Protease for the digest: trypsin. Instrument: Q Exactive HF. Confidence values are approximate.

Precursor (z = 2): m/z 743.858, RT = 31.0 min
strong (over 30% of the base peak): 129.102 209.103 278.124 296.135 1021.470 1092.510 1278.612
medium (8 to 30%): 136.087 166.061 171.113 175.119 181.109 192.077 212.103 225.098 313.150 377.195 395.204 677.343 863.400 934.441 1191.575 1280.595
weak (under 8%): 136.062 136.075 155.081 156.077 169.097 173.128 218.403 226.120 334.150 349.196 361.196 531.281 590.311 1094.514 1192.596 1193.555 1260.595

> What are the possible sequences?
AHSVASAGESAAAMAR (confidence 0.99)

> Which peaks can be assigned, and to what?
209.103 is b2, 1278.612 is y14, 296.135 is b3, 1092.510 is y12, 1021.470 is y11, 278.124 is b3-H2O, 181.109 is a2, 1191.575 is y13, 175.119 is y1, 863.400 is y9, 377.195 is y3, 934.441 is y10, 677.343 is y7, 225.098 is int HS, 171.113 is int VA, 395.204 is b4, 1260.595 is y14-H2O, 590.311 is y6

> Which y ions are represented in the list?
y1, y3, y6, y7, y9, y10, y11, y12, y13 and y14.

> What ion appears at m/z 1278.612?
That's y14 at m/z 1278.612, in other words the last 14 residues (SVASAGESAAAMAR), charge 1+.